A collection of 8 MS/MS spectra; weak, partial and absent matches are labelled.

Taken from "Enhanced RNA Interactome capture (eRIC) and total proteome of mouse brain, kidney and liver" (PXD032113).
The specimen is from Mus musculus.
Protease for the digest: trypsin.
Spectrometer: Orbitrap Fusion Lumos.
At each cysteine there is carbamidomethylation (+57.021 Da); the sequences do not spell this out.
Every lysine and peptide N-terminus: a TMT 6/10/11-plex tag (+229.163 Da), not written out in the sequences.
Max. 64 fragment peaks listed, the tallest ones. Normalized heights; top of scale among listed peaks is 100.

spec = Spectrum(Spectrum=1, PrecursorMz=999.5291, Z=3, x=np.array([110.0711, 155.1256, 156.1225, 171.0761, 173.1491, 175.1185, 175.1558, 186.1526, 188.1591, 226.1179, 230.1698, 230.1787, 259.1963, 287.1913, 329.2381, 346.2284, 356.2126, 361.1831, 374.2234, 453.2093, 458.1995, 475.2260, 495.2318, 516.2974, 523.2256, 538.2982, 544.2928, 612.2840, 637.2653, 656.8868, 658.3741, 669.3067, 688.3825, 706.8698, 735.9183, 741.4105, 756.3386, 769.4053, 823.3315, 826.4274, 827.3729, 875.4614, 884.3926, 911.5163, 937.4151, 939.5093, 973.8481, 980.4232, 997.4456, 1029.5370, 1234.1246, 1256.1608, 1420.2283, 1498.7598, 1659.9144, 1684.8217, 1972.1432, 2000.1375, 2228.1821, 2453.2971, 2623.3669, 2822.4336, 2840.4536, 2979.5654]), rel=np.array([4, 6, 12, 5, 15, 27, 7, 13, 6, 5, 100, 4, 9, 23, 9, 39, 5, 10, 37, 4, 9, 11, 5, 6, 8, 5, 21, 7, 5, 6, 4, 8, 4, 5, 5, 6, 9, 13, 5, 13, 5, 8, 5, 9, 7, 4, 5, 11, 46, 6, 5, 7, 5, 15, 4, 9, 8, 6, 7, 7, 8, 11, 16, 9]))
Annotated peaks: none
Best candidate: not identified

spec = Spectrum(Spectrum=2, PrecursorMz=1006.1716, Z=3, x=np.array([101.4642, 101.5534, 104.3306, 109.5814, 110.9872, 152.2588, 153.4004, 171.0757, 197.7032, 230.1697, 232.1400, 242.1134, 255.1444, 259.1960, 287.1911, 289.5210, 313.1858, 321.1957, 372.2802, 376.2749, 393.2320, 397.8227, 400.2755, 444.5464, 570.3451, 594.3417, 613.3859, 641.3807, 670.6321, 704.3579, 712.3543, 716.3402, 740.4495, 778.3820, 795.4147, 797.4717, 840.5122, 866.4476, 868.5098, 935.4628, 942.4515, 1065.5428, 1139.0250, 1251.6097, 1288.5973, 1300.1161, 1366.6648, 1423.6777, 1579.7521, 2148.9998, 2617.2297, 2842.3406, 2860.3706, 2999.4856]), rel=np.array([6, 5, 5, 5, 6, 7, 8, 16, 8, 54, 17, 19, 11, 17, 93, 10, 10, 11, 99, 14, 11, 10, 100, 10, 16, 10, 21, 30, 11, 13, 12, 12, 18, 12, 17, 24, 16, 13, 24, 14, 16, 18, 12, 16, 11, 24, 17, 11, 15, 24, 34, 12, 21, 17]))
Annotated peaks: 171.0757 [P(ox)G internal] | 230.1697 [intact tag] | 242.1134 [P(ox)GA internal] | 255.1444 [y2-NH3] | 259.1960 [a1] | 287.1911 [b1] | 372.2802 [a2] | 400.2755 [b2] | 570.3451 [b4] | 613.3859 [a5] | 641.3807 [b5] | 704.3579 [y16++] | 740.4495 [b6] | 778.3820 [y9-NH3] | 795.4147 [y9] | 797.4717 [b7] | 840.5122 [a8] | 866.4476 [y10] | 868.5098 [b8] | 1065.5428 [y13] | 1139.0250 [y27++] | 1251.6097 [y15] | 1579.7521 [y18] | 2148.9998 [y25]
Best candidate: GIP(ox)GAVGAP(ox)GP(ox)AGASGDRGEAGAAGPSGPAGPR
Est. probability: 0.40

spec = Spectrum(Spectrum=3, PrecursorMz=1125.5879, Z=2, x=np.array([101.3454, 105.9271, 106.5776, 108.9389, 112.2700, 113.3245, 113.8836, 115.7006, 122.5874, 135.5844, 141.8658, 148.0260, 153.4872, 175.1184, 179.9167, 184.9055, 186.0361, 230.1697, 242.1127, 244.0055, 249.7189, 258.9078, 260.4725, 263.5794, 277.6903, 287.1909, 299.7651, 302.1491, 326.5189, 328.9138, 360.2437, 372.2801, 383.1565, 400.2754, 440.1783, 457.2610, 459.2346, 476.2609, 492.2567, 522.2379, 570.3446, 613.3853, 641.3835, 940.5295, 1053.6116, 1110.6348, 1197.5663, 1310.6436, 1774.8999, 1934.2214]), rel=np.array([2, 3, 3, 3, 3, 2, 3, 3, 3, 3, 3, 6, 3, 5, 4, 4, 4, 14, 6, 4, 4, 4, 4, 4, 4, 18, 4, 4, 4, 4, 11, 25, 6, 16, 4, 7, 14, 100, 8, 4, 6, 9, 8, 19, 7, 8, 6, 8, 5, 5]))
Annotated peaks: 175.1184 [y1] | 230.1697 [intact tag] | 242.1127 [P(ox)GA internal] | 287.1909 [b1] | 302.1491 [PGF internal] | 372.2801 [a2] | 383.1565 [PP(ox)GD internal] | 400.2754 [b2] | 440.1783 [P(ox)GDPG internal] | 459.2346 [y4-NH3] | 476.2609 [y4] | 570.3446 [b4] | 613.3853 [a5] | 641.3835 [b5] | 940.5295 [b8] | 1053.6116 [b9] | 1110.6348 [b10] | 1197.5663 [y12] | 1310.6436 [y13] | 1774.8999 [b17]
Best candidate: GLP(ox)GALGEIGPQGPP(ox)GDPGFR
Est. probability: 0.35

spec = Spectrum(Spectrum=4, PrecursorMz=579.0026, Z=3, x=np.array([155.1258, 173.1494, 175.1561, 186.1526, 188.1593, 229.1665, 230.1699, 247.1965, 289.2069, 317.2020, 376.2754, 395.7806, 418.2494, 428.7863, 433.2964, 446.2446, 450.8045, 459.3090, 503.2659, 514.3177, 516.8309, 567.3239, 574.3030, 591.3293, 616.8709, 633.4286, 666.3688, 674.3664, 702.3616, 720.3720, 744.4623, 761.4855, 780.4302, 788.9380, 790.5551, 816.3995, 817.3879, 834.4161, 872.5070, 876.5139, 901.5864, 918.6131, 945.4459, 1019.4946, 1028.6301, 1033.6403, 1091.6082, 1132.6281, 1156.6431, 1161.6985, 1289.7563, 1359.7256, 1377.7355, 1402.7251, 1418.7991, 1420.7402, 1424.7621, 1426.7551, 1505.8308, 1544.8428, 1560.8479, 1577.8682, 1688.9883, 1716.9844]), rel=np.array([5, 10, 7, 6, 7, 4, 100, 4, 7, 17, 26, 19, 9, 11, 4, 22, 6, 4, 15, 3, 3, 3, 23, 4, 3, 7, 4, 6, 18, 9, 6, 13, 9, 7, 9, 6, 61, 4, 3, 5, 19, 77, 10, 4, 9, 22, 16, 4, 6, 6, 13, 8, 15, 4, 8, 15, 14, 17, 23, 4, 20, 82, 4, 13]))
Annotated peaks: 230.1699 [intact tag] | 289.2069 [a1] | 317.2020 [b1] | 376.2754 [y1] | 395.7806 [y3++] | 418.2494 [a2] | 446.2446 [b2] | 503.2659 [b3] | 516.8309 [y5++] | 616.8709 [y7++] | 790.5551 [y3] | 817.3879 [b6] | 901.5864 [y4-NH3] | 918.6131 [y4] | 945.4459 [b7] | 1289.7563 [y8] | 1359.7256 [b9] | 1418.7991 [y9]
Best candidate: SEGSP(ox)NQGKK
Est. probability: 0.75

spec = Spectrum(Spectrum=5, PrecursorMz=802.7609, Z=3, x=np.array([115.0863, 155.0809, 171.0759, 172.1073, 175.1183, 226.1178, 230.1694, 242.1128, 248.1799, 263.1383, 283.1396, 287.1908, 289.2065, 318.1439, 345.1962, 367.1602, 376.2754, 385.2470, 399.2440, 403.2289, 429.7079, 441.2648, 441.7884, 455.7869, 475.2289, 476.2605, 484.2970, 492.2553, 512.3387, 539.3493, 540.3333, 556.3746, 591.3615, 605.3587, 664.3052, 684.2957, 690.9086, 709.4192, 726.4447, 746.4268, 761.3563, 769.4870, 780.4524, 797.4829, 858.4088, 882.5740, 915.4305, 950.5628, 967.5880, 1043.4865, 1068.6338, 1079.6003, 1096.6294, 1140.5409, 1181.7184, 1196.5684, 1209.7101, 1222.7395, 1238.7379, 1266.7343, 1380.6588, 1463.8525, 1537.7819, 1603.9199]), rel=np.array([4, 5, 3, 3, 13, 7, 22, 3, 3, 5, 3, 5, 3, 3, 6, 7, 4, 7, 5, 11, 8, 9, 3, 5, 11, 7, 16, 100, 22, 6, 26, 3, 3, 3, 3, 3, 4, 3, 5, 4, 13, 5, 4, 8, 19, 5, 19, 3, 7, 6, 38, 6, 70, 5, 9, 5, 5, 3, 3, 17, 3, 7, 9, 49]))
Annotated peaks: 155.0809 [GP internal] | 171.0759 [P(ox)G internal] | 175.1183 [y1] | 226.1178 [PQ internal] | 230.1694 [intact tag] | 242.1128 [P(ox)GA internal] | 283.1396 [GPQ internal] | 318.1439 [P(ox)GF internal] | 367.1602 [PPGD internal] | 399.2440 [b6++] | 429.7079 [y8++] | 455.7869 [b7++] | 475.2289 [y4-NH3] | 484.2970 [b8++] | 492.2553 [y4] | 539.3493 [b3-NH3] | 556.3746 [b3] | 605.3587 [b10++] | 664.3052 [y6] | 709.4192 [b5-NH3] | 726.4447 [b5] | 746.4268 [b13++] | 761.3563 [y7] | 769.4870 [a6] | 780.4524 [b6-NH3] | 797.4829 [b6] | 858.4088 [y8] | 915.4305 [y9] | 950.5628 [b8-NH3] | 967.5880 [b8] | 1043.4865 [y10] | 1068.6338 [a9] | 1079.6003 [b9-NH3] | 1096.6294 [b9] | 1140.5409 [y11] | 1181.7184 [a10] | 1209.7101 [b10] | 1238.7379 [a11] | 1266.7343 [b11]
Best candidate: RGLP(ox)GALGEIGPQGPPGDP(ox)GFR
Est. probability: 0.75

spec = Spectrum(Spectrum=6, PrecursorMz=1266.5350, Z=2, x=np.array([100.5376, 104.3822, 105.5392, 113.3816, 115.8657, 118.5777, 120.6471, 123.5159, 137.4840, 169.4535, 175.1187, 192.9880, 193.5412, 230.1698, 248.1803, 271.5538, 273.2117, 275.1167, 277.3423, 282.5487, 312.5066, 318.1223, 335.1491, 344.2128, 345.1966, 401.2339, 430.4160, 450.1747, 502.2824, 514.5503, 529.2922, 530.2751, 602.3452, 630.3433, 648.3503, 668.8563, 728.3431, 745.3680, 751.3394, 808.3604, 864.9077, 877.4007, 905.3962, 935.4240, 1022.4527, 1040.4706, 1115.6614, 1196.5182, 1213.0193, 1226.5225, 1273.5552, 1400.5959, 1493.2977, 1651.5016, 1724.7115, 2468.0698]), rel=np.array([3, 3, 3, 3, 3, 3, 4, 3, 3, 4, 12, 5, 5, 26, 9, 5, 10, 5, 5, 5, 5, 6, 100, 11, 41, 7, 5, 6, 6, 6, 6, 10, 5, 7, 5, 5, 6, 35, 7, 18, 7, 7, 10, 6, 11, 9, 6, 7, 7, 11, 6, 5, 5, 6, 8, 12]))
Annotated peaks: 175.1187 [y1] | 230.1698 [intact tag] | 318.1223 [y2-NH3] | 335.1491 [y2] | 344.2128 [b1] | 401.2339 [b2] | 450.1747 [y3] | 529.2922 [b3] | 602.3452 [a4] | 630.3433 [b4] | 728.3431 [b5-NH3] | 745.3680 [b5] | 751.3394 [y6] | 877.4007 [a6] | 905.3962 [b6] | 935.4240 [y8-CH4SO] | 1022.4527 [y9-CH4SO] | 1196.5182 [b8]
Best candidate: NGQTN(deam)CYQSYSTM(ox)SITDCR
Est. probability: 0.95
Protein's organism: Bos taurus

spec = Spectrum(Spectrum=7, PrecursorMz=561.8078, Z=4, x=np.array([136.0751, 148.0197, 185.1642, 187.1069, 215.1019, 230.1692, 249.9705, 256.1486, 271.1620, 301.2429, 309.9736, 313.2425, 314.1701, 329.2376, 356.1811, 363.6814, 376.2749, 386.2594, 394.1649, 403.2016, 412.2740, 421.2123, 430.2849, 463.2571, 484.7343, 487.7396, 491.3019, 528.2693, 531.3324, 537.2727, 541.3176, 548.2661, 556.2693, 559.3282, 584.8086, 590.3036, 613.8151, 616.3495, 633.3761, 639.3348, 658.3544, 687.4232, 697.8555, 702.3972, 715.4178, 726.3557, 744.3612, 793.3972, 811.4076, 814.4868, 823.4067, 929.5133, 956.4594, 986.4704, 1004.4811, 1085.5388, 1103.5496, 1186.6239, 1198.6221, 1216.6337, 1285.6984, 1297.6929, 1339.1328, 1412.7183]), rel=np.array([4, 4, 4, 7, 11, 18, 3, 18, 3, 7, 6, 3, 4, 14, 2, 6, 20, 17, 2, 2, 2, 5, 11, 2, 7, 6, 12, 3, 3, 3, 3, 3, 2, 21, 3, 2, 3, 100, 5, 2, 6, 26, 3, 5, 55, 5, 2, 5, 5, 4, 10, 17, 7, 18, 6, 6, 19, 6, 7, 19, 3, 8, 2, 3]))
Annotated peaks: none
Best candidate: not identified

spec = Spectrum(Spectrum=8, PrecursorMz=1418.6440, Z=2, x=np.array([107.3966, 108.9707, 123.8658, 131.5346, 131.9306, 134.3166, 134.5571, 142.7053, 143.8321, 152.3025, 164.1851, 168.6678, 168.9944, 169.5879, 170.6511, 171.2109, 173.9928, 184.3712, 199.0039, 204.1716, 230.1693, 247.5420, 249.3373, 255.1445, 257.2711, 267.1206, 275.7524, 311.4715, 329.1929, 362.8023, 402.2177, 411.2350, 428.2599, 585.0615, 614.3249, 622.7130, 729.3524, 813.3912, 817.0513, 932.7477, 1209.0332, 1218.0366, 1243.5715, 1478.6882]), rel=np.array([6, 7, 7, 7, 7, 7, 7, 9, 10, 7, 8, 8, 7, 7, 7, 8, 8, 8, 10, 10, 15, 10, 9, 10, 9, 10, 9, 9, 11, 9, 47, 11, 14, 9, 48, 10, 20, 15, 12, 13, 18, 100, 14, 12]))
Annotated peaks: 230.1693 [intact tag] | 255.1445 [y2-NH3] | 329.1929 [y3] | 402.2177 [b2] | 411.2350 [y4-NH3] | 428.2599 [y4] | 614.3249 [y6] | 729.3524 [y7] | 813.3912 [b7] | 1209.0332 [y25-H2O++] | 1218.0366 [y25++] | 1243.5715 [y12] | 1478.6882 [b14]
Best candidate: GDP(ox)GPSGPP(ox)GIP(ox)GDDGERGDDGEVGPR
Est. probability: 0.30